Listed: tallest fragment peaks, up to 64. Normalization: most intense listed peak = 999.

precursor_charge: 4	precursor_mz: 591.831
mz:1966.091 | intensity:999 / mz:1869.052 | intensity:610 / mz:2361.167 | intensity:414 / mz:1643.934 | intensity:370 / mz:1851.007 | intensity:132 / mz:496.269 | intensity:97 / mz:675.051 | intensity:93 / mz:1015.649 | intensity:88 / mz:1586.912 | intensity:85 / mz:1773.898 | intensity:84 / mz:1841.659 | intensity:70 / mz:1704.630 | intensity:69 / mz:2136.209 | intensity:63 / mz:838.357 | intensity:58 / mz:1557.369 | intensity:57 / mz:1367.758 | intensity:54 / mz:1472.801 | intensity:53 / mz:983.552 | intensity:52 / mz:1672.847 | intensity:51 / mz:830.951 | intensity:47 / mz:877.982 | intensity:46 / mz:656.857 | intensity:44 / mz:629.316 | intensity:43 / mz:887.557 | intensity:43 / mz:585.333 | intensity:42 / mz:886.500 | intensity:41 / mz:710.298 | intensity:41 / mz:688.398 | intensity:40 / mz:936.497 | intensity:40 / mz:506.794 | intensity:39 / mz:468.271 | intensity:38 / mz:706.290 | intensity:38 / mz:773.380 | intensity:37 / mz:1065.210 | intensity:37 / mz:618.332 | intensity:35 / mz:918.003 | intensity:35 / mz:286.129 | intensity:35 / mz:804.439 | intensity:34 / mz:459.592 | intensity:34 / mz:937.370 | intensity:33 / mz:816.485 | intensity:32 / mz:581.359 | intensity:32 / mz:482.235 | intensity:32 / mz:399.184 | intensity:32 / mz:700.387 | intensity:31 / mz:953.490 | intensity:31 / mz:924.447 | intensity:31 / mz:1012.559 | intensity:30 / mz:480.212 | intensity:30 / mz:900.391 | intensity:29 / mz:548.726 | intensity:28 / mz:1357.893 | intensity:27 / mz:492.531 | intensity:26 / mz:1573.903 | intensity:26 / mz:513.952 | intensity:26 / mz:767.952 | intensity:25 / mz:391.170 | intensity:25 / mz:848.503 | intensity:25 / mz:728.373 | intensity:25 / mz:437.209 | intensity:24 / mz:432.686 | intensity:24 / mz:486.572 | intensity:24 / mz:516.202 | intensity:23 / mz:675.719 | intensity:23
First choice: LDLGPPQGNSEQIKAKLSRLSL (probable, 90%)
PTMs: none; Molecular formula: C103H178N30O33; Monoisotopic mass: 2363.3173 Da; Explained intensity: 55%; Bonds covered: 9 of 21; Source protein: non-specific serine/threonine protein kinase (Lmtk3, F1LSB5); Location: 1209-1230; Organism: Rattus norvegicus; Measured neutral mass: 2363.295 Da; Residues the ladder does not order: L1-D2, N9-I13, A15-L22
Ion assignments: [(496.27, "b5+"), (675.05, "y19+++"), (877.98, "y16-NH3++"), (886.50, "y16++"), (887.56, "y8+"), (983.55, "y18++"), (1015.65, "y9+"), (1586.91, "y14+"), (1643.93, "y15+"), (1851.01, "y17-H2O+"), (1869.05, "y17+"), (1966.09, "y18+"), (2136.21, "y20+")]

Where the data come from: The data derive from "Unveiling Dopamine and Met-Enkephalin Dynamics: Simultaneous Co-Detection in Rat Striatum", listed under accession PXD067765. The specimen is from Rattus norvegicus. Enzyme field: none; sample not digested. Instrument used: timsTOF Pro 2.